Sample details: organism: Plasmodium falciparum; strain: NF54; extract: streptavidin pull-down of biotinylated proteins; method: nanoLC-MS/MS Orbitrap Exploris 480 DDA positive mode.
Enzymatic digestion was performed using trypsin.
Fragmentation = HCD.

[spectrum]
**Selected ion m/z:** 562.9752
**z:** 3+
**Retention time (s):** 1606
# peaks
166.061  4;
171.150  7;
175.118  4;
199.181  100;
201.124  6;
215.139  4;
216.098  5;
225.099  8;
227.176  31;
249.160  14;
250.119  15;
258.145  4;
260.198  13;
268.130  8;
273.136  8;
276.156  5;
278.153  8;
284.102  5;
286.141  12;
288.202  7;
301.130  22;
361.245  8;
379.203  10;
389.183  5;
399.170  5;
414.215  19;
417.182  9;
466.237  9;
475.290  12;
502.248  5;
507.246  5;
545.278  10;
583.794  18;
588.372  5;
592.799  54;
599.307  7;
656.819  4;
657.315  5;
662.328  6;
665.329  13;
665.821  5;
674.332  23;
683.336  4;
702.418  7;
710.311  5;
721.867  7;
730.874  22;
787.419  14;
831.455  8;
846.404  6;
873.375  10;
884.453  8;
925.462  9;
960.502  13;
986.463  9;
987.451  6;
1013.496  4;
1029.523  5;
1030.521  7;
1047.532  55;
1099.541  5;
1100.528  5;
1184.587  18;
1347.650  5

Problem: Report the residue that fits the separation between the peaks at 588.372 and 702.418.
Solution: That is a gap of 114.046, so it matches asparagine (N) (residue mass 114.043).

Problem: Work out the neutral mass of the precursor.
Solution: Neutral mass = 3 × (m/z − 1.00728) = 1685.904 Da.

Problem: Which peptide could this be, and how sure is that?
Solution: LLIYHSEENINTLK [99%]

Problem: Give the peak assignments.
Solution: [(199.181, "a2"), (215.139, "int TL"), (216.098, "int NT"), (225.099, "int HS"), (227.176, "b2"), (260.198, "y2"), (273.136, "int YH-CO"), (301.130, "int YH"), (361.245, "y3"), (414.215, "int IYH"), (475.290, "y4"), (583.794, "y10-H2O++"), (588.372, "y5"), (592.799, "y10++"), (665.329, "y11-H2O++"), (665.821, "y11-NH3++"), (674.332, "y11++"), (702.418, "y6"), (721.867, "y12-H2O++"), (730.874, "y12++"), (787.419, "y13++"), (831.455, "y7"), (960.502, "y8"), (1029.523, "y9-H2O"), (1047.532, "y9"), (1099.541, "b9"), (1184.587, "y10"), (1347.650, "y11")]

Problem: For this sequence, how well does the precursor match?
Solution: The theoretical m/z is 562.9736, which gives an error of +2.9 ppm.

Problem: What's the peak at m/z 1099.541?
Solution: That's b9 at m/z 1099.541, in other words the first 9 residues (LLIYHSEEN), charge 1+.

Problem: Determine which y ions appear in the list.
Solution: y2, y3, y4, y5, y6, y7, y8, y9, y10, y11, y12 and y13.

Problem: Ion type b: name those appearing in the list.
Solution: b2 and b9.